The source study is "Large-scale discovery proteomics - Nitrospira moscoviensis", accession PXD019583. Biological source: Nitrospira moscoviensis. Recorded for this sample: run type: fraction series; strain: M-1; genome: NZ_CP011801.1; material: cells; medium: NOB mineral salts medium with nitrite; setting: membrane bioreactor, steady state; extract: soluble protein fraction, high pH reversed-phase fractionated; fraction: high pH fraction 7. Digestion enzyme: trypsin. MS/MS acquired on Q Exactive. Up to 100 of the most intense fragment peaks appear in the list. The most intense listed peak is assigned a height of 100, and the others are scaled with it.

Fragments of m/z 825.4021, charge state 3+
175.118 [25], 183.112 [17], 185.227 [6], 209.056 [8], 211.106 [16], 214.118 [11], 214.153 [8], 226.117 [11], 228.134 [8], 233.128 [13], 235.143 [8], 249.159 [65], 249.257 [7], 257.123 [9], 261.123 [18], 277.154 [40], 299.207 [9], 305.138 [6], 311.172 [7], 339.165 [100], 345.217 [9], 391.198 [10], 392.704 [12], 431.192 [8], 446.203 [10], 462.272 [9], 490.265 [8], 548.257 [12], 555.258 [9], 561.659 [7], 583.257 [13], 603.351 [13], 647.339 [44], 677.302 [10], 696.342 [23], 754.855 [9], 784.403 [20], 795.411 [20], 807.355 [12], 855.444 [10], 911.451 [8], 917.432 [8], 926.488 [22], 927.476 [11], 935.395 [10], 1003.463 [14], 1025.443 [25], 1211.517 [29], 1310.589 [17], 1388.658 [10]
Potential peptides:
1) QVQLPQGYHLVWGGSFENMQR: 0.90
Modified residues: none
Chemical formula: C111H164N32O31S
Calculated mass: 2473.1961 Da
Bond coverage: 8 of 20
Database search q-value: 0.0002
Protein: Cation efflux system protein CzcA (czcA, A0A0K2GDU9)
Order taken from the database: Q1-V2, Q3-L4, P5-L10, G13-F16, N18-Q20
Fragment assignments: y(1) at 175.118, y(4) at 548.257, y(5) at 677.302, y(9) at 1025.443, y(10) at 1211.517, y(11) at 1310.589, y(17)(2+) at 1003.463, b(2) at 228.134, b(2)-NH3 at 211.106, b(3)-NH3 at 339.165, internal PQGY at 446.203, internal PQGYH at 583.257, internal PQGYHL at 696.342